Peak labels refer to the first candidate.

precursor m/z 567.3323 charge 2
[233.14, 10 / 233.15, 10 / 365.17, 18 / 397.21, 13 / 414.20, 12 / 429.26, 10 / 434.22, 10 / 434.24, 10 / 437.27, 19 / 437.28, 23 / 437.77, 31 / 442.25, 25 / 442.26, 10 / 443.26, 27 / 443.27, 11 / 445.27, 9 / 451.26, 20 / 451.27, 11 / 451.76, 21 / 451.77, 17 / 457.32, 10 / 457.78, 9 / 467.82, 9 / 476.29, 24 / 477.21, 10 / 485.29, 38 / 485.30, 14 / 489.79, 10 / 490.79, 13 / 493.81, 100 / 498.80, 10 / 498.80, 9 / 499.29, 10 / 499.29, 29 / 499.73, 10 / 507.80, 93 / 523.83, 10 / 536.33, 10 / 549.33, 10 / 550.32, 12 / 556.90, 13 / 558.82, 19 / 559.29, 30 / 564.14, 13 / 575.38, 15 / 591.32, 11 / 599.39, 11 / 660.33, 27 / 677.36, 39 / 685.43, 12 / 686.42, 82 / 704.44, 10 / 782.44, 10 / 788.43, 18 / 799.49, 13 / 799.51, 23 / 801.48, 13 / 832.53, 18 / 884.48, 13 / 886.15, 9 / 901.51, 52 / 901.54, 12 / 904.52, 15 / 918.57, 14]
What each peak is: 233.15: y2 +LT, 575.38: y5 +TKL, 918.57: y8 +SKQ, 559.29: b5, 660.33: b6 +T, 788.43: b7 +K, 901.51: b8 +L, 451.26: b8²⁺, 507.80: b9²⁺ +L, 685.43: y6-H2O, 901.54: y8-NH3, 451.27: y8-NH3²⁺, 414.20: b4-NH3, 884.48: b8-NH3, 498.80: b9-H2O²⁺, 499.29: b9-NH3²⁺, 558.82: p-NH3²⁺
Peptide candidates:
1. TNSKQTKLLT [99%]
Modified residues: none | Molecular formula: C48H88N14O17 | Precursor error: +4.3 ppm | Intensity explained: 30% | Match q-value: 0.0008

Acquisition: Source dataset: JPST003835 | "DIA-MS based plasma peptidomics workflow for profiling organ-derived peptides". The sample was obtained from Mus musculus. Experimental condition: material: liver; extract: endogenous peptide extract. Which protease was used? None; the peptides were measured undigested. The measurements were made on timsTOF HT.